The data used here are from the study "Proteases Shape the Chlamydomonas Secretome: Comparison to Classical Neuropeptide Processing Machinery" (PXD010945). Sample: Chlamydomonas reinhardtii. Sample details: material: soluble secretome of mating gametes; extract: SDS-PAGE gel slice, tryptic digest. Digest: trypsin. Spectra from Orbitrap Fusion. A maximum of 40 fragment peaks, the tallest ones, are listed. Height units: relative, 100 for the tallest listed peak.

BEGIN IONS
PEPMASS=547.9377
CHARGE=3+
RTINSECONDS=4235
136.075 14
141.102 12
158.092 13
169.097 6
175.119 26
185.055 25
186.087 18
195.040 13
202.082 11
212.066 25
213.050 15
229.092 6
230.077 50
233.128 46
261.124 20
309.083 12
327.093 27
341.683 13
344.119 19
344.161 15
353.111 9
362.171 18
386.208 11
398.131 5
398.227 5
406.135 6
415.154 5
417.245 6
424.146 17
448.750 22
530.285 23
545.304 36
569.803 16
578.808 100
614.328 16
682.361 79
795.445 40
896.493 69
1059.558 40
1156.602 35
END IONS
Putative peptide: DNNAAPYTLHQLER
Estimated confidence: 0.99
Formula: C70H108N22O24
Theoretical neutral mass: 1640.7907 Da
Protein: Low-CO2 inducible protein LCIC (LciC, Q75NZ1)
Stretches of unproven order: D1-N2, L12-E13
What each peak is: 175.119 y1 +R, 417.245 y3 +LE, 545.304 y4 +Q, 682.361 y5 +H, 341.683 y5^2, 795.445 y6 +L, 398.227 y6^2, 896.493 y7 +T, 448.750 y7^2, 1059.558 y8 +Y, 530.285 y8^2, 1156.602 y9 +P, 578.808 y9^2, 614.328 y10^2 +A, 230.077 b2 +DN, 344.119 b3 +N, 415.154 b4 +A, 158.092 y1-NH3, 569.803 y9-H2O^2, 212.066 b2-H2O, 213.050 b2-NH3, 327.093 b3-NH3, 398.131 b4-NH3, 202.082 a2, 141.102 int. AP-CO, 169.097 int. AP, 186.087 int. NA, 229.092 int. NN, 233.128 int. PY-CO, 261.124 int. PY, 344.161 int. PYT-H2O, 362.171 int. PYT, 136.075 imm. Y